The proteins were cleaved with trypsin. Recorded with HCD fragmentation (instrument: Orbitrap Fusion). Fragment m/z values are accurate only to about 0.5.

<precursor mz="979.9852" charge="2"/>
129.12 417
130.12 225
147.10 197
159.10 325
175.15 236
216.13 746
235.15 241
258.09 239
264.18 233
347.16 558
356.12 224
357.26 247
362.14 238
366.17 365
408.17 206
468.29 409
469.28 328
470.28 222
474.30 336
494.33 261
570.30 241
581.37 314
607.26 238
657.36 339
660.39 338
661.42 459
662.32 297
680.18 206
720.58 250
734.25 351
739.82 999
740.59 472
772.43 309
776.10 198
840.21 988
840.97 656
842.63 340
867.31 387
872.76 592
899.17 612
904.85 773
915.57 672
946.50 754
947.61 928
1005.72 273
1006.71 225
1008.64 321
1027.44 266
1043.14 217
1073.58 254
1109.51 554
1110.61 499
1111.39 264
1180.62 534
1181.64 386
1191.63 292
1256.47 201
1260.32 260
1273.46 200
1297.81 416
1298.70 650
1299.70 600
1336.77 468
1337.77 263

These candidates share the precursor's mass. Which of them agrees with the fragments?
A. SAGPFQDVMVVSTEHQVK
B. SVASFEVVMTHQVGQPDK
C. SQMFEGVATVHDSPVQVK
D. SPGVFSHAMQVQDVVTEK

C = SQMFEGVATVHDSPVQVK. A count of matched b and y ions gives 5 for A, 5 for B, 13 for C and 2 for D.

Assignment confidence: near certain
Matched peaks: 147.10 -> y1, 570.30 -> y5, 657.36 -> y6, 772.43 -> y7, 1008.64 -> y9, 1109.51 -> y10, 1180.62 -> y11, 1336.77 -> y13, 872.76 -> y16++, 216.13 -> b2, 347.16 -> b3, 494.33 -> b4, 680.18 -> b6, 129.12 -> y1-H2O, 357.26 -> y3-NH3, 1181.64 -> y11 iso1, 1337.77 -> y13 iso1